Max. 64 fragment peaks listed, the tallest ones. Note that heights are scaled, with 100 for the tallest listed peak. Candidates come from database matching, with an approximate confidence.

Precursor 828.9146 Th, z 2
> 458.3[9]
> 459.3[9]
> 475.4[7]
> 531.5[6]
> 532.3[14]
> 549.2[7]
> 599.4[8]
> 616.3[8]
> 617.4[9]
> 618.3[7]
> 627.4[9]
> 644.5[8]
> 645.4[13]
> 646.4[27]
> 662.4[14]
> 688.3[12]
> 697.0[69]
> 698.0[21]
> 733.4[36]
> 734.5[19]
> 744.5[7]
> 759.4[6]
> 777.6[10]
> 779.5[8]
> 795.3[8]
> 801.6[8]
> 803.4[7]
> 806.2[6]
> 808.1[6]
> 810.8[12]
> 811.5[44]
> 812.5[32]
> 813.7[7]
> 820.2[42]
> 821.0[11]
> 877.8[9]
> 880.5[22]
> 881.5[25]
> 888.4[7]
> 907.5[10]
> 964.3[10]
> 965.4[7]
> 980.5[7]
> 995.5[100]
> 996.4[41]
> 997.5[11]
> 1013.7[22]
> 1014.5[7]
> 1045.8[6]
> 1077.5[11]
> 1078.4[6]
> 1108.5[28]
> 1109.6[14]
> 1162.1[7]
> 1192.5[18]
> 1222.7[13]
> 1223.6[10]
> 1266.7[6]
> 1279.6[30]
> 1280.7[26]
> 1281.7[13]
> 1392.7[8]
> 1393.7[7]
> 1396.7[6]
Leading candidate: YTIGNIDFSGNTLNK - 0.99
Theoretical neutral mass: 1655.8155 Da
Intensity explained: 58%
Cleavages seen: 10 of 14
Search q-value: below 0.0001
Peak labels: 475.4: y4; 646.4: y6; 733.4: y7; 880.5: y8; 995.5: y9; 1108.5: y10; 1222.7: y11; 1279.6: y12; 1392.7: y13; 697.0: y13++; 549.2: b5; 662.4: b6; 1396.7: b13; 458.3: y4-NH3; 532.3: b5-NH3; 644.5: b6-H2O; 645.4: b6-NH3; 759.4: b7-H2O; 907.5: b8-NH3; 1266.7: b12-NH3; 820.2: precursor-H2O++; 734.5: y7 isotope; 996.4: y9 isotope; 1109.6: y10 isotope; 1223.6: y11 isotope; 1280.7: y12 isotope; 1393.7: y13 isotope

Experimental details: Species in the dataset: Bathymodiolus thermophilus and Bathymodiolus azoricus. Conditions of this sample: material: gill tissue. Protease for the digest: trypsin. Low-resolution MS/MS; allow 0.5 m/z on fragment masses.